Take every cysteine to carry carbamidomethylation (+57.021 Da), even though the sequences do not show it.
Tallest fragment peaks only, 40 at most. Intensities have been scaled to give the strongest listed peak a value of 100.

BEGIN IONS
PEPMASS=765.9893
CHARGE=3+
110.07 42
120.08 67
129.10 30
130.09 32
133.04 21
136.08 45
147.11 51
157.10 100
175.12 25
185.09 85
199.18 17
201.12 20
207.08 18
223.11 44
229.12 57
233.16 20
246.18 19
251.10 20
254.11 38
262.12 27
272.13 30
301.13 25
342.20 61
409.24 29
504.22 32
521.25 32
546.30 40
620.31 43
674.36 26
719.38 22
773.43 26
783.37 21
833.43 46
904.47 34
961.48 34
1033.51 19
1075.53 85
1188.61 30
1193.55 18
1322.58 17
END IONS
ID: SPSYFNMM(ox)ECEMVQHYVK
Match probability: 50%
Runners-up: SPSYFNM(ox)MECEMVQHYVK (45%)
The peaks do not settle the modification site.
Precursor neutral mass: 2294.946 Da
Peak labels for the leading candidate: 110.07 -> imm H | 120.08 -> imm F | 129.10 -> y1-H2O | 130.09 -> y1-NH3 | 133.04 -> imm C(cam) | 136.08 -> imm Y | 147.11 -> y1 | 157.10 -> a2 | 185.09 -> b2 | 223.11 -> internal SY-CO | 246.18 -> y2 | 251.10 -> internal SY | 254.11 -> b3-H2O | 262.12 -> internal FN | 272.13 -> b3 | 301.13 -> internal HY | 409.24 -> y3 | 546.30 -> y4 | 674.36 -> y5 | 773.43 -> y6 | 904.47 -> y7 | 1033.51 -> y8 | 1193.55 -> y9 | 1322.58 -> y10

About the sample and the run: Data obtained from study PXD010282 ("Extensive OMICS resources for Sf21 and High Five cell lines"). Organisms in this study: Spodoptera frugiperda and Trichoplusia ni. Recorded for this sample: strain: Sf21; material: cells; extract: tryptic peptides, high pH reversed-phase prefractionated; method: MaxQuant Andromeda peak list, HCD FTMS. Protein cleavage by trypsin. Fragments with a clear isotope pattern were recalculated as singly charged ions.